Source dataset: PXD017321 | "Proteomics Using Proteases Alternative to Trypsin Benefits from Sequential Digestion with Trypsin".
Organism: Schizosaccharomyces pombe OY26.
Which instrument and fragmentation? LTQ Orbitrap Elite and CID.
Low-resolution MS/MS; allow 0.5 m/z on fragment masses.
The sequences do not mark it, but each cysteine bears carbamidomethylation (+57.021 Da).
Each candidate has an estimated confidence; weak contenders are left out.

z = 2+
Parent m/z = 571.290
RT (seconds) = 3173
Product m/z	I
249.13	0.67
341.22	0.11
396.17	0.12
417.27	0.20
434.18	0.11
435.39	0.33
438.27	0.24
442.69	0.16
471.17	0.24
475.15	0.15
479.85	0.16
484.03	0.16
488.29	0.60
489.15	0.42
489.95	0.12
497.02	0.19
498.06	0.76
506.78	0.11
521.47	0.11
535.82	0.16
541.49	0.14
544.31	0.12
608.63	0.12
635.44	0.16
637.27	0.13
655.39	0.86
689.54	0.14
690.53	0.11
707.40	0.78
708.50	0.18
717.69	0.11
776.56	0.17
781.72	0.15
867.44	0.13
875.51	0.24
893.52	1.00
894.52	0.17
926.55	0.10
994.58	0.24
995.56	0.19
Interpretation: NTKTYVSVTE
Confidence: 98%
Elemental formula: C49H80N12O19; Theoretical neutral mass: 1140.5663 Da; Explained intensity: 47%; Bonds covered: 4 of 9; Protein match: Uncharacterized protein C12C2.04 (SPBC12C2.04, Q09745); Precursor neutral mass: 1140.565 Da; Residues the ladder does not order: N1-T2, K3-V6, S7-V8
Matched peaks:
249.13,y2
435.39,y4
926.55,y8
707.40,b6
893.52,b8
994.58,b9
498.06,b9²⁺
875.51,b8-H2O
417.27,a4 or y4-H2O
708.50,b6+i
894.52,b8+i
995.56,b9+i